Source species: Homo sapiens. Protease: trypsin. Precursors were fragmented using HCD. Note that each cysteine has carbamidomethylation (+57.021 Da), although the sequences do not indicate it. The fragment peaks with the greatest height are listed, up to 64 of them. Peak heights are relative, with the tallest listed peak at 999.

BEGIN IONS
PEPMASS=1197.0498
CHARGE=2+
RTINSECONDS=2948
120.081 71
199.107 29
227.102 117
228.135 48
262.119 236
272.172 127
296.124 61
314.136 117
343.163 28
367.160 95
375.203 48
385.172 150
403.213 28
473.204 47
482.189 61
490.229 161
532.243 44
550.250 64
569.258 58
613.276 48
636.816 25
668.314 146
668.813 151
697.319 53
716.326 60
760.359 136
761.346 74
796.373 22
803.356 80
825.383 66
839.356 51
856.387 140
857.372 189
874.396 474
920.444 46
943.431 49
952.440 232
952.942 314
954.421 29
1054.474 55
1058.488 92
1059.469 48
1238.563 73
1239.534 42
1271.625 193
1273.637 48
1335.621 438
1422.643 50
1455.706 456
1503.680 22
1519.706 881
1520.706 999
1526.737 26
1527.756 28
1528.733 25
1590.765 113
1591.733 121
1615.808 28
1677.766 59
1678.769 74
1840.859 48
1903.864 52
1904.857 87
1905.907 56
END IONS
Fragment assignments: 120.081 immonium F | 199.107 int. PE-CO | 227.102 int. PE | 228.135 int. NL | 262.119 b2 | 272.172 y2 | 296.124 int. PES-H2O | 314.136 int. PES | 343.163 int. NLD | 375.203 b3 | 385.172 int. PESA | 403.213 y3 | 473.204 b4-NH3 | 490.229 b4 | 550.250 y4 | 569.258 int. PESAPS | 668.314 y11^2 | 668.813 y11^2 isotope | 697.319 y5 | 716.326 b6 | 760.359 y13^2 | 803.356 b7 | 825.383 y6 | 856.387 b8-H2O | 857.372 b8-NH3 | 874.396 b8 | 920.444 y17-CH4SO^2 | 943.431 y17-H2O^2 | 952.440 y17^2 | 952.942 y17^2 isotope | 954.421 b9-NH3 | 1054.474 y8 | 1058.488 b10 | 1238.563 y10 | 1271.625 y11-CH4SO | 1335.621 y11 | 1422.643 y12 | 1455.706 y13-CH4SO | 1519.706 y13 | 1520.706 y13 isotope | 1526.737 y14-CH4SO | 1590.765 y14 | 1677.766 y15 | 1678.769 b16-H2O | 1903.864 y17 | 1904.857 y17 isotope
Suggested sequence: FNLDPESAPSPPSTQQFM(+15.99)MPR
ID confidence: highly likely, 95%
Other candidates: FNLDPESAPSPPSTQQFMM(+15.99)PR (less likely, 5%)
The doubt is over which residue is modified.
Modifications: oxidation on M18; Elemental formula: C104H157N27O34S2; Error: +1.0 ppm; Intensity explained: 89%; Cleavages seen: 15 of 20; Protein match: Protein FAM13C (FAM13C, Q8NE31); Protein positions: 250-270; Organism: Homo sapiens; Order taken from the database: F1-N2, P5-E6, P12-S13, T14-Q15, P20-R21